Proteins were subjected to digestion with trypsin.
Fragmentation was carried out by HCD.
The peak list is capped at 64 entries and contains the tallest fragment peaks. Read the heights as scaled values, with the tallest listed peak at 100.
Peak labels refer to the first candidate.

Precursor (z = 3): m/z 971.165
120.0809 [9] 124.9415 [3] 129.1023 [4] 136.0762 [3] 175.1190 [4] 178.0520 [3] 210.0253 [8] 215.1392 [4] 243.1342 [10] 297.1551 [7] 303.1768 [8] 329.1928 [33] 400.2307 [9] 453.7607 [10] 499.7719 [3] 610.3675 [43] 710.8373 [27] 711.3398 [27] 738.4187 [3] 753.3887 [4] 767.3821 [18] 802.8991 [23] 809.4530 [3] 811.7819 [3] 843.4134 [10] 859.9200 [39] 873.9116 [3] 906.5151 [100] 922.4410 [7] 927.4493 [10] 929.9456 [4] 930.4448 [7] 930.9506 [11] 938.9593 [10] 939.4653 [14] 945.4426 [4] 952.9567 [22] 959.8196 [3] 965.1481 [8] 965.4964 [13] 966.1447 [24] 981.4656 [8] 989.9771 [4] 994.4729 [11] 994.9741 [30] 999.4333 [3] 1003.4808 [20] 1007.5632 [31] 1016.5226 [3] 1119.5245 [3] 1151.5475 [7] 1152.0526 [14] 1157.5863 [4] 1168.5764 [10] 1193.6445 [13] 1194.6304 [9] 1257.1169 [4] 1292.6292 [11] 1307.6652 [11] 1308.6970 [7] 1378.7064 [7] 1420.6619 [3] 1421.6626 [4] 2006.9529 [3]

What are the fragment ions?
175.1190 is y1 | 215.1392 is a2 | 243.1342 is b2 | 297.1551 is internal PAQ | 329.1928 is y3 | 400.2307 is y4 | 453.7607 is y9²⁺ | 610.3675 is y6 | 710.8373 is b12²⁺ | 711.3398 is b12²⁺+i | 738.4187 is y7 | 767.3821 is b13²⁺ | 802.8991 is b14²⁺ | 809.4530 is y8 | 843.4134 is b7 | 859.9200 is b15²⁺ | 906.5151 is y9 | 929.9456 is y17²⁺ | 930.4448 is y17²⁺+i | 930.9506 is y17²⁺+2i | 952.9567 is b16²⁺ | 965.1481 is precursor-H2O³⁺ | 965.4964 is precursor-NH3³⁺ | 994.4729 is b17-H2O²⁺ | 994.9741 is b17-NH3²⁺ | 1003.4808 is b17²⁺ | 1007.5632 is y10 | 1151.5475 is b20²⁺ | 1152.0526 is b20²⁺+i | 1168.5764 is b10 | 1193.6445 is y11 | 1307.6652 is y12 | 1378.7064 is y13 | 1420.6619 is b12 | 1421.6626 is b12+i

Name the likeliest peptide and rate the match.
LEQ[Deamidated]EVSRPIDHDLANWTPAQPLAPGR (confident)

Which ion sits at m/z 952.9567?
mz=952.9567; ion=b16²⁺; description=the first 16 residues (LEQEVSRPIDHDLANW), charge 2+

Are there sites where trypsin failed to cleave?
No missed sites.